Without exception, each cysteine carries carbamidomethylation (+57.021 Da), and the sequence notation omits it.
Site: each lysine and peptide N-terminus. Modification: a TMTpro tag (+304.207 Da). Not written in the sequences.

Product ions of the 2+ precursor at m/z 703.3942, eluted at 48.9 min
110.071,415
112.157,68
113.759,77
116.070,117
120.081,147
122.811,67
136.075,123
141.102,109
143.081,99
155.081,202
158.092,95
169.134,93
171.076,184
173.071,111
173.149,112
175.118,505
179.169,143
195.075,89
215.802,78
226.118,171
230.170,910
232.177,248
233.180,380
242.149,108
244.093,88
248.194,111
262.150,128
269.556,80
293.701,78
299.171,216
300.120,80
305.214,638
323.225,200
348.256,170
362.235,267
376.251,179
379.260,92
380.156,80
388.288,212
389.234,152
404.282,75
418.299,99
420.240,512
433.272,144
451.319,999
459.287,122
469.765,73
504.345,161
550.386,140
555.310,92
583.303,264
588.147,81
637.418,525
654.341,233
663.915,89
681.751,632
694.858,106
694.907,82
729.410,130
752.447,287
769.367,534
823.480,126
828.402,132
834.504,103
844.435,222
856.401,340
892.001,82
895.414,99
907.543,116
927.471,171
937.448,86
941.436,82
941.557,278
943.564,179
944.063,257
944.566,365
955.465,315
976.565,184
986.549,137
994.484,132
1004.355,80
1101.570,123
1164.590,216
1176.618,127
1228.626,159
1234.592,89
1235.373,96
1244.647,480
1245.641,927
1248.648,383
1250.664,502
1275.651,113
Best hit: AYDDSVK - 95%
Molecular formula: C50[13C]14H102N10[15N]4O20
Precursor mass error: -0.5 ppm
Explained intensity: 25%
From protein: HMG domain-containing protein 4 (HMGXB4, Q9UGU5)
Location: 2-8
Assigned peaks: 136.075 (Imm-Y), 305.214 (intact tag), 348.256 (a_1), 376.251 (b_1), 451.319 (y_1), 550.386 (y_2), 637.418 (y_3), 654.341 (b_3), 752.447 (y_4), 769.367 (b_4), 828.402 (a_5), 856.401 (b_5), 927.471 (a_6), 937.448 (b_6-18), 955.465 (b_6)

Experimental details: Species sampled: Homo sapiens. Digestion was done with trypsin. Instrument: Orbitrap Exploris 480, HCD.